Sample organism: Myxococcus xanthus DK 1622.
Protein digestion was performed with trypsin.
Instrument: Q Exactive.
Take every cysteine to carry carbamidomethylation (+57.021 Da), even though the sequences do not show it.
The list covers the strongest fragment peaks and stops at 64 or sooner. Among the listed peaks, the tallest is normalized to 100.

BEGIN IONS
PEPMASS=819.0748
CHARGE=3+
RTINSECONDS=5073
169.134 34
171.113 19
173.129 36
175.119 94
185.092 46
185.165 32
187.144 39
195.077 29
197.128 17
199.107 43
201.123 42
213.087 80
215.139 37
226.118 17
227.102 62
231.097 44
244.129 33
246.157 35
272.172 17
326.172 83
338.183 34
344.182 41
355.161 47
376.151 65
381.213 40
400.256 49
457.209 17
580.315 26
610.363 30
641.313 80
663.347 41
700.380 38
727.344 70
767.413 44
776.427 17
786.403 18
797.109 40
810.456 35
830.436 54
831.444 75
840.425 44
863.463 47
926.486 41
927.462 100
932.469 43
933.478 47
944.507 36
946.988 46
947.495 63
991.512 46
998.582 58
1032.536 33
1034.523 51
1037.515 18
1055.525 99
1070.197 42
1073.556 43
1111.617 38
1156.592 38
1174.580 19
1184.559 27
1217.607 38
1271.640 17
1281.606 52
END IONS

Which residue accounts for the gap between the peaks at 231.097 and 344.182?
Gap 113.085: leucine or isoleucine (L/I), residue mass 113.084.

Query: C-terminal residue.
Arginine, i.e. R.

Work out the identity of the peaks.
  175.119 y1
  338.183 y2
  580.315 y4
  727.344 y5
  840.425 y6
  927.462 y7
  1055.525 y8
  1184.559 y9
  1281.606 y10
  641.313 y10^2
  231.097 b2
  344.182 b3
  831.444 b7
  944.507 b8
  1073.556 b9
  1174.580 b10
  1271.640 b11
  663.347 y5-CH4SO
  776.427 y6-CH4SO
  863.463 y7-CH4SO
  1037.515 y8-H2O
  213.087 b2-H2O
  326.172 b3-H2O
  457.209 b4-H2O
  926.486 b8-H2O
  1156.592 b10-H2O
  171.113 int TP-CO
  173.129 int SI-CO
  187.144 int TL-CO
  197.128 int TL-H2O
  199.107 int TP
  201.123 int SI
  215.139 int TL
  227.102 int PE
  244.129 int DK
  355.161 int PEQ

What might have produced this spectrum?
ETLMLDKLETPEQSIM[Oxidation]EIYR (prob. 0.99)

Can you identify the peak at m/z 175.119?
Assignment for m/z 175.119: y1, i.e. the last residue (R), charge 1+.

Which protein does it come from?
DNA-directed RNA polymerase subunit beta (rpoB, Q1D7U3), residues 371 to 390.

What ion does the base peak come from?
The signal at m/z 927.462 corresponds to y7, namely the last 7 residues (SIMEIYR), charge 1+.

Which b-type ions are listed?
b2, b3, b7, b8, b9, b10 and b11.